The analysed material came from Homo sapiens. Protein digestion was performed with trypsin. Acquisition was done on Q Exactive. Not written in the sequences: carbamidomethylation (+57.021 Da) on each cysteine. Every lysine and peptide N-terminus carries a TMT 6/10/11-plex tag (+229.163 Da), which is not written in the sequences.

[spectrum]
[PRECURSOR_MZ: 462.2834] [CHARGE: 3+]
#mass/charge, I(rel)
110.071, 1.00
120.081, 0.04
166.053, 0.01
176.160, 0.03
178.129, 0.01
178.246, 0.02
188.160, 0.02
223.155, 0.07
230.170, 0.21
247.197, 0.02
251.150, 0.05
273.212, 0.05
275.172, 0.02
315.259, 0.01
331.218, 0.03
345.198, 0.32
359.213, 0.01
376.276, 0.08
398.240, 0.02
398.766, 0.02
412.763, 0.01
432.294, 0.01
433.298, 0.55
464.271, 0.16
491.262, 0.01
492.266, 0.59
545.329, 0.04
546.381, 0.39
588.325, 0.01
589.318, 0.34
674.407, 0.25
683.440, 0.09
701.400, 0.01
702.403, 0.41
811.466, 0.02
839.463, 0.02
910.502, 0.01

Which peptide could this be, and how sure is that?
1. DFPLHLGK - 99%

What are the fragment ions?
immonium H at 110.071, b2 at 492.266, y2 at 433.298, b4 at 702.403, y3 at 546.381, b3 at 589.318, b1 at 345.198, a4 at 674.407, whole tag at 230.170, a2 at 464.271, y4 at 683.440, y1 at 376.276, int. LH-CO at 223.155, int. LH at 251.150, immonium F at 120.081, b5 at 839.463, y5 2+ at 398.766, a5 at 811.466

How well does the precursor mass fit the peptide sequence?
A theoretical m/z of 462.2833 puts the error at +0.3 ppm.

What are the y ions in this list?
y1, y2, y3, y4 and y5.